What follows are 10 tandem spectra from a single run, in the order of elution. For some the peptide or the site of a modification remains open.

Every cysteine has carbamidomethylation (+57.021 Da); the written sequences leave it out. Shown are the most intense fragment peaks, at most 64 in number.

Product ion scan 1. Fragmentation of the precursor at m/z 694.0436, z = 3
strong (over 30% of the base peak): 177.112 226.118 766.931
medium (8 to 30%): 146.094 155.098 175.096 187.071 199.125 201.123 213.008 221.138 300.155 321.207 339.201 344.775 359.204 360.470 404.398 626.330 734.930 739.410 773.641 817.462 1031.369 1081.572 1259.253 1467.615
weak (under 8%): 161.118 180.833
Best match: ADLFTPQLINEVIGM[Oxidation]FKK 90%
Bond coverage: 7 of 17 | Taxon: Helicobacter pylori
Ions assigned: 187.071 b2, 300.155 b3, 339.201 internal PQL, 626.330 y5, 734.930 y13-CH4SO(2+), 739.410 y6, 766.931 y13(2+), 817.462 y14(2+), 1081.572 y9

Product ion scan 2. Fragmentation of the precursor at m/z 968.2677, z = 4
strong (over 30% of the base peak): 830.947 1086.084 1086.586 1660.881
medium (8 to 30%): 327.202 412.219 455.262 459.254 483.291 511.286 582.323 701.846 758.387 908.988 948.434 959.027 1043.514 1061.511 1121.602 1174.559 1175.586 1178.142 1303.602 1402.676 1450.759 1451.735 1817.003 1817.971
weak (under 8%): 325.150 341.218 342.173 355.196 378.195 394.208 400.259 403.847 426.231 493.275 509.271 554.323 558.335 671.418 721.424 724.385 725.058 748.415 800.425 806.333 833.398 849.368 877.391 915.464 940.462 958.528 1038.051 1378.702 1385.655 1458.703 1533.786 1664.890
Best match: LVESFDDAAILNNLLAPSAVGVPITCYQNIITGPRK 90%
Bond coverage: 13 of 35
Ions assigned: 327.202 internal AVGV, 341.218 internal ILN, 355.196 internal PSAV, 412.219 internal PSAVG, 455.262 internal ILNN, 511.286 internal PSAVGV, 558.335 y5, 671.418 y6, 724.385 y20(3+), 830.947 y14(2+), 877.391 b8, 908.988 y16(2+), 948.434 b9, 958.528 y17(2+), 959.027 y17(2+) M+1, 1043.514 b10-H2O, 1061.511 b10, 1086.084 y20(2+), 1086.586 y20(2+) M+1, 1121.602 y21(2+), 1178.142 y22(2+), 1385.655 b13-NH3, 1402.676 b13, 1450.759 y12, 1660.881 y14

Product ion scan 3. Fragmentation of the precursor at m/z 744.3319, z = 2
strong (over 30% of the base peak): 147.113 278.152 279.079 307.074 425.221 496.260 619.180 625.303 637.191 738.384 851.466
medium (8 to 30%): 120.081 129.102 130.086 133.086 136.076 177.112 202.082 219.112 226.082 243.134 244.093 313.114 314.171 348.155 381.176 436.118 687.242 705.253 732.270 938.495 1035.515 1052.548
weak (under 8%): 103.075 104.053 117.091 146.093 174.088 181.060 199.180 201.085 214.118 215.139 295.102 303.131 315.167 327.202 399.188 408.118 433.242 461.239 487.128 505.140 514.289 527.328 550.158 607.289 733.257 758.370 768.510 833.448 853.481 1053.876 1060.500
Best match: unassigned

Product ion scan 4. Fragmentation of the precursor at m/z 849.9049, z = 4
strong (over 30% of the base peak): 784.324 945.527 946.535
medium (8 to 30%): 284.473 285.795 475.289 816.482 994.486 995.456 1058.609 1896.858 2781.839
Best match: DYDRYAPLSDENTTM[Oxidation]TYSQALEEVLNTLK 60%; another sequence or form 40%
Ions assigned: 475.289 y4, 784.324 b6, 816.482 y7, 945.527 y8, 946.535 y8 M+1, 1058.609 y9

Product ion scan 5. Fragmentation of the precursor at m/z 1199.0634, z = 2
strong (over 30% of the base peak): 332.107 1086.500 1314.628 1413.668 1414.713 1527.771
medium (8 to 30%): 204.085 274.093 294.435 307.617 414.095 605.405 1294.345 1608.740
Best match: SDEFYTQLVDIENELQYYK 60%; another sequence or form 40%
Ions assigned: 332.107 b3, 1086.500 y8, 1314.628 y10, 1413.668 y11

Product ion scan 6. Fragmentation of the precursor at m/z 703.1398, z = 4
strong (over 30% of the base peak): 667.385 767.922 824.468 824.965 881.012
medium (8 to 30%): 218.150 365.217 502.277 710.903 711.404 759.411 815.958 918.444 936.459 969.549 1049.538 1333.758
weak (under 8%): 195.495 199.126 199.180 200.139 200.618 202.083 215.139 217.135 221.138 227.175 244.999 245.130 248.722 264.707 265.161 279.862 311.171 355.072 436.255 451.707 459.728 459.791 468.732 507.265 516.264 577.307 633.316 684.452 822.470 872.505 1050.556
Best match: NNKPFSFTLLLNSPAFERLALAFAK 90%
Bond coverage: 9 of 24
Ions assigned: 199.180 internal LL-CO, 200.139 y2-H2O, 202.083 internal NS, 215.139 internal TL, 217.135 internal PF-CO, 218.150 y2, 227.175 internal LL, 245.130 internal PF, 365.217 y3, 436.255 y4, 459.728 b8-H2O(2+), 468.732 b8(2+), 516.264 b9-H2O(2+), 667.385 y12(2+), 710.903 y13(2+), 711.404 y13(2+) M+1, 759.411 y14-NH3(2+), 767.922 y14(2+), 815.958 y15-NH3(2+), 824.468 y15(2+), 824.965 y15(2+) M+1, 872.505 y16-NH3(2+), 881.012 y16(2+), 918.444 b8-H2O, 936.459 b8, 1049.538 b9, 1333.758 y12

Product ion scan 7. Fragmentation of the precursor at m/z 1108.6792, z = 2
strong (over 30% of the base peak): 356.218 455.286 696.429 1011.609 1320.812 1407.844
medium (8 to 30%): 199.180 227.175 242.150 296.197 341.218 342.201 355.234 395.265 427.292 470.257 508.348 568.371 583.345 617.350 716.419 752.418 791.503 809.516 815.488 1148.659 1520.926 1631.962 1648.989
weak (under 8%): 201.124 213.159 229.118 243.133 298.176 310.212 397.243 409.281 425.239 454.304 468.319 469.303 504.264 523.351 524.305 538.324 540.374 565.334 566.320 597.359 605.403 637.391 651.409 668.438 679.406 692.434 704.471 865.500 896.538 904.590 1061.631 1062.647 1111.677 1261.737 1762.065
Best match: IIEVLQISPIVPVVVIEDIK 99%
Bond coverage: 12 of 19
Ions assigned: 199.180 a2, 201.124 internal IS, 213.159 internal VL, 227.175 b2, 229.118 internal EV, 242.150 internal LQ, 243.133 internal IE, 296.197 internal VPV, 298.176 internal ISP, 310.212 internal PIV, 341.218 internal VLQ, 342.201 internal IEV, 355.234 internal LQI, 356.218 b3, 395.265 internal VPVV, 397.243 internal SPIV, 409.281 internal IVPV, 427.292 a4, 454.304 internal VLQI, 455.286 b4, 470.257 internal EVLQ, 504.264 y4, 508.348 internal PVVVI, 540.374 a5, 568.371 b5, 605.403 internal PIVPVV, 617.350 y5, 637.391 internal PVVVIE, 668.438 a6, 679.406 b6-NH3, 696.429 b6, 716.419 y6, 791.503 b7-H2O, 809.516 b7, 815.488 y7, 896.538 b8, 1011.609 y9, 1320.812 y12, 1407.844 y13, 1520.926 y14, 1631.962 y15-NH3, 1648.989 y15, 1762.065 y16

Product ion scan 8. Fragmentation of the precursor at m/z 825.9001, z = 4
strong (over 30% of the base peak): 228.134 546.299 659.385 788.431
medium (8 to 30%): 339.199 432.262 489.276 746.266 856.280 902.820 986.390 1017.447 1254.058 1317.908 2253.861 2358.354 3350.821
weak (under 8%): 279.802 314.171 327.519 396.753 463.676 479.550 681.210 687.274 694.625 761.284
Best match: NIECEDIEEIEAHAYDVVLNGVELGGGSIR 60%; another sequence or form 40%
Ions assigned: 228.134 b2, 314.171 internal IEA, 432.262 y4, 489.276 y5, 546.299 y6, 659.385 y7, 761.284 b6, 788.431 y8, 986.390 b8-NH3

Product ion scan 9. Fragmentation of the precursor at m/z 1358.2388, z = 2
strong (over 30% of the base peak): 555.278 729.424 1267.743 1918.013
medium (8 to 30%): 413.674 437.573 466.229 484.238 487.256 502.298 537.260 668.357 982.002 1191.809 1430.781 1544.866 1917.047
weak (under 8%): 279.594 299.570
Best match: QVSSVALNPFELYPQSLINLNIQK 60%; another sequence or form 40%
Ions assigned: 484.238 b5-NH3, 487.256 internal PFEL, 502.298 y4, 555.278 b6-NH3, 668.357 b7-NH3, 729.424 y6, 1267.743 y11, 1917.047 y16

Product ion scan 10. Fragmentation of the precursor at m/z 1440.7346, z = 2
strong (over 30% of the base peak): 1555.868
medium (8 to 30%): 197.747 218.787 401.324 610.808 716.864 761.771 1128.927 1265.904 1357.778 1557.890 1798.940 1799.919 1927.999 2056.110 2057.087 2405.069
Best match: VGETLYYGAGAGGEPTASAVISDIIEIAR 60%; another sequence or form 40%
Ions assigned: 1357.778 y13, 1555.868 y15, 1798.940 y18

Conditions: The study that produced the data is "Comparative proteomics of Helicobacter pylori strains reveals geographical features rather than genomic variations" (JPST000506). Experimental condition: organism: Helicobacter pylori. The proteins were cleaved with trypsin.